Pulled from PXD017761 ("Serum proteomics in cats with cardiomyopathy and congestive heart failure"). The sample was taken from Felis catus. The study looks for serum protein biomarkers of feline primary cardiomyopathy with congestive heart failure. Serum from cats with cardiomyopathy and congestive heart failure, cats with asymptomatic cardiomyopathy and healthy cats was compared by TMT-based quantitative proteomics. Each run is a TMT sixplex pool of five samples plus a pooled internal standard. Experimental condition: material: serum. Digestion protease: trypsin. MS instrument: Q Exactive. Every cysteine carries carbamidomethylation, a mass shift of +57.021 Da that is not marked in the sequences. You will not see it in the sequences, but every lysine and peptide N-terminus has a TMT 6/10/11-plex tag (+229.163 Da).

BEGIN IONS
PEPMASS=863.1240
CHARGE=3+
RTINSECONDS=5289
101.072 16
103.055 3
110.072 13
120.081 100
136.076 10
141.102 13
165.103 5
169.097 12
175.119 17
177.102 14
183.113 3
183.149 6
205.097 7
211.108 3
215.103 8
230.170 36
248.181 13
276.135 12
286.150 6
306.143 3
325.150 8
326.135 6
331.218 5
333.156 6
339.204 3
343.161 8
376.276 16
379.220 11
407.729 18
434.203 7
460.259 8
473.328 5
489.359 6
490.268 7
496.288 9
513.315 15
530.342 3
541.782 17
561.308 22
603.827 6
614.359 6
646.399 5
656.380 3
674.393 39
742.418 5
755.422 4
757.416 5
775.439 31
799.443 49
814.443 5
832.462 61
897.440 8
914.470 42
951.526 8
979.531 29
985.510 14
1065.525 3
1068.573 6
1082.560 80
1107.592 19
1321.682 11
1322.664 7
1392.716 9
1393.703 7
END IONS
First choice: TETITGFQVDAIPAN[Deamidated]GQTPIQR
Certainty: high
Modifications: deamidation on N15; Elemental formula: C110[13C]4H184N29[15N]O38; Monoisotopic mass: 2586.3492 Da; Precursor error: +0.4 ppm; Explained intensity: 81%; Bond coverage: 18 of 21; Source protein: Fibronectin (FN1, A0ABI7ZUC0); Residues: 1929-1950; Taxon: Felis catus; Measured neutral mass: 2586.350 Da
Peaks accounted for: 101.072 Imm-Q, 120.081 Imm-F, 141.102 int. PA-CO, 169.097 int. PA, 175.119 y_1, 177.102 int. GF-CO, 205.097 int. GF, 215.103 int. VD, 230.170 intact tag, 276.135 int. FQ, 286.150 y_2-NH3, 306.143 int. TGF, 331.218 b_1, 333.156 int. GFQ, 339.204 int. PIQ, 343.161 int. QVD, 434.203 int. TGFQ, 460.259 b_2, 496.288 y_4-NH3, 513.315 y_4, 541.782 y_10 2+, 561.308 b_3, 614.359 y_5, 646.399 a_4, 656.380 b_4-H2O, 674.393 b_4, 742.418 y_6, 775.439 b_5, 799.443 y_7, 814.443 b_6-H2O, 832.462 b_6, 897.440 y_8-NH3, 914.470 y_8, 979.531 b_7, 985.510 y_9, 1065.525 y_10-NH3, 1082.560 y_10, 1107.592 b_8, 1321.682 b_10, 1392.716 b_11